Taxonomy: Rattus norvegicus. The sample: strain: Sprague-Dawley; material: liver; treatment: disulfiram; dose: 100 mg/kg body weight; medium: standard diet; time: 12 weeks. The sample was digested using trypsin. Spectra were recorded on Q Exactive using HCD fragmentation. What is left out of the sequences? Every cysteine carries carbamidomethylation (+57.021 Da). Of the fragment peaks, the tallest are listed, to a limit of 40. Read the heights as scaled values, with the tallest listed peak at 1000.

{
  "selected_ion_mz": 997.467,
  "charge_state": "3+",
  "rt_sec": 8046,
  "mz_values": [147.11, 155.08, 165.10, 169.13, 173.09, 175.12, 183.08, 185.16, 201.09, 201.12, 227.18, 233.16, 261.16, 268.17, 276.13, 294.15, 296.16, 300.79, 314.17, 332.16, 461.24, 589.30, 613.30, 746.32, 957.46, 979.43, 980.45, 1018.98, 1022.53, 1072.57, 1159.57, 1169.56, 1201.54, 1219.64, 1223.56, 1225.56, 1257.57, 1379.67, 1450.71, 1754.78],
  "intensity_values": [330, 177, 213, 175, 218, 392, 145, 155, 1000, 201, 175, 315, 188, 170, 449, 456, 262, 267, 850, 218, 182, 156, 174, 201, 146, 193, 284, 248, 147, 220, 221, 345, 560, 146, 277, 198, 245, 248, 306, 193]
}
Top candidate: EALFQPSFLGMESCGIHETTFNSIM[Oxidation]K (confidence 90%)
Modified residues: oxidation on M25
Monoisotopic mass: 2989.3660 Da
Explained intensity: 58%
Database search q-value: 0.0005
Specificity: one end was not made by the enzyme
Order not fixed by the main ion series: E1-A2, P6-L9, G10-I16, H17-E18, T19-I24
Fragment ions: 201.09 = b2; 314.17 = b3; 1201.54 = y21++; 294.15 = y2; 276.13 = internal FQ; 147.11 = y1; 233.16 = internal LF-CO; 1223.56 = y10; 296.16 = b3-H2O; 1159.57 = y10-CH4SO; 332.16 = internal PSF; 173.09 = a2; 201.12 = internal SI; 979.43 = y17++; 261.16 = internal LF; 461.24 = b4; 589.30 = b5; 957.46 = y8; 183.08 = b2-H2O